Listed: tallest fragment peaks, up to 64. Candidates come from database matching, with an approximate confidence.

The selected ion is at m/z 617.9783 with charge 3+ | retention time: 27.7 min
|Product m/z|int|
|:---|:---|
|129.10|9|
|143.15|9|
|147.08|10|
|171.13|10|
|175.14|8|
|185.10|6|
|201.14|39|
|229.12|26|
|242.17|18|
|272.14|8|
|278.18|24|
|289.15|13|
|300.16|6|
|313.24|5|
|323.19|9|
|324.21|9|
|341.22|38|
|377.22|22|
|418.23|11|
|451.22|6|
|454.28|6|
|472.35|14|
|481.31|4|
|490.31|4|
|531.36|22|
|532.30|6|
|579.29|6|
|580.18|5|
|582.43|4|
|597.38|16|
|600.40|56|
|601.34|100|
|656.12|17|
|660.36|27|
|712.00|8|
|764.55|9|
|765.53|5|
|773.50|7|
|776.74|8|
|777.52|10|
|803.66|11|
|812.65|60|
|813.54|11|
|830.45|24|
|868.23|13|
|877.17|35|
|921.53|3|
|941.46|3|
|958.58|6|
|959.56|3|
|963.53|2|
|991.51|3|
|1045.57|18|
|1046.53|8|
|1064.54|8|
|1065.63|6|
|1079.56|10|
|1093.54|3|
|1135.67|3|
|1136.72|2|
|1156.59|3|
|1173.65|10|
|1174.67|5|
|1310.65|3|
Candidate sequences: {"VEALEHQSQGLELENR": 0.99}
Modified residues: none | Chemical formula: C77H126N24O29 | Precursor error: +0.4 ppm | Matched intensity: 43% | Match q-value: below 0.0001 | Neutral mass: 1850.913 Da | Stretches of unproven order: L4-E5
Peaks accounted for: 175.14: y1, 201.14: a2, 229.12: b2, 272.14: a3 or y2-NH3, 289.15: y2, 300.16: b3, 418.23: y3, 531.36: y4, 532.30: y4 13C, 656.12: y11 2+, 660.36: y5, 803.66: y14-H2O 2+, 812.65: y14 2+, 830.45: y7, 877.17: y15 2+, 941.46: y8-NH3, 958.58: y8, 959.56: y8 13C, 1045.57: y9, 1046.53: y9 13C, 1079.56: b10, 1156.59: y10-NH3, 1173.65: y10, 1310.65: y11

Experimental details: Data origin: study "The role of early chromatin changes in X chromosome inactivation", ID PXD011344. The sample was sourced from Mus musculus. Sample conditions: strain: TX1072 female embryonic stem cell line or derived clone; material: embryonic stem cell nuclear extract; extract: anti-FLAG immunoprecipitation, on-bead digest. The protease used was trypsin. Fragment spectra were generated by HCD and measured on Orbitrap Fusion. Fragment m/z values are accurate only to about 0.5.